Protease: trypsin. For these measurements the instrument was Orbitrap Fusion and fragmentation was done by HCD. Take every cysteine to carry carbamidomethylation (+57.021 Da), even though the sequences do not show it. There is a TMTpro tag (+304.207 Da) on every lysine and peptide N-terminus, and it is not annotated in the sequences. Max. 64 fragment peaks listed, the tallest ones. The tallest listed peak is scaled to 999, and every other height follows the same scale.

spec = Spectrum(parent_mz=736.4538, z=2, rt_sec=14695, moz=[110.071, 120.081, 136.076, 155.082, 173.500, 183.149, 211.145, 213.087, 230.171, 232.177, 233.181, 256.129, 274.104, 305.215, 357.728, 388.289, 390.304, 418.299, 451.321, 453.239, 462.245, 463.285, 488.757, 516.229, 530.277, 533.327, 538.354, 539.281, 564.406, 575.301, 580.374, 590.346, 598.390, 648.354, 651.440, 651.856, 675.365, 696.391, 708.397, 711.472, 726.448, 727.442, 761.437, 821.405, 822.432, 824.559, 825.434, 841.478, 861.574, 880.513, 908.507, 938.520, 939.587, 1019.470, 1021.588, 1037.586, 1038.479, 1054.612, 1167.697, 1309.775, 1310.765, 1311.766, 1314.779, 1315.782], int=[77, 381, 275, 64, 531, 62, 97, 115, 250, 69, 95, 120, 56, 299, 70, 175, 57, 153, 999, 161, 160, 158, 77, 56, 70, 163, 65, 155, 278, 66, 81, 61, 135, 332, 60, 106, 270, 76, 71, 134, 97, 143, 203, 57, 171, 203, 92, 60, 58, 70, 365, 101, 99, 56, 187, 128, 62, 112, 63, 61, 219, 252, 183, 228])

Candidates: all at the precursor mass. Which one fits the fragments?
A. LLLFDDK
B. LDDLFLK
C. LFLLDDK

B - LDDLFLK. Matched ions (b and y): 4 for A, 12 for B and 4 for C.

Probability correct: 99%
Interpreted peaks:
y1: 451.32
Imm-F: 120.08
b5: 908.51
b3: 648.35
tag ion: 305.22
y2: 564.41
y4: 824.56
b4: 761.44
b6: 1021.59
b2: 533.33
b1: 418.30
y3: 711.47
y6-NH3: 1037.59
y6: 1054.61
y5: 939.59
a5: 880.51
a1: 390.30